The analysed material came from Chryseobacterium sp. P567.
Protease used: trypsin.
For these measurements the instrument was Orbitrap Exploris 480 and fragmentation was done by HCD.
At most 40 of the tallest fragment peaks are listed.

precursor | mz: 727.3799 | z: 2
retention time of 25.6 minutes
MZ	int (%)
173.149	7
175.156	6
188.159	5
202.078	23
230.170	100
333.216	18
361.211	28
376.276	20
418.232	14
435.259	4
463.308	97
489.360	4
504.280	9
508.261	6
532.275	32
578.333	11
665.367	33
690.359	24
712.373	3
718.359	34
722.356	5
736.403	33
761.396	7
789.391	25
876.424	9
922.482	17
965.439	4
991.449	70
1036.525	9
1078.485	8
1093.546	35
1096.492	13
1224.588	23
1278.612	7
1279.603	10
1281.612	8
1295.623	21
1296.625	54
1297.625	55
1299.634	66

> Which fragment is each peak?
376.276 = y1 +K[TMT6plex], 463.308 = y2 +S, 578.333 = y3 +D, 665.367 = y4 +S, 736.403 = y5 +A, 922.482 = y6 +W, 1036.525 = y7 +N, 1093.546 = y8 +G, 361.211 = b1 +[TMT6plex]-M, 418.232 = b2 +G, 532.275 = b3 +N, 718.359 = b4 +W, 789.391 = b5 +A, 876.424 = b6 +S, 991.449 = b7 +D, 1078.485 = b8 +S, 333.216 = a1, 504.280 = a3, 690.359 = a4, 761.396 = a5, 230.170 = cleaved tag

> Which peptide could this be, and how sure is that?
1. [TMT6plex]-MGNWASDSK[TMT6plex] (prob. 99%)

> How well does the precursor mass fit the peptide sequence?
Calc. m/z 727.3791, error +1.1 ppm.

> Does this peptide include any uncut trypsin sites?
Missed cleavages: none.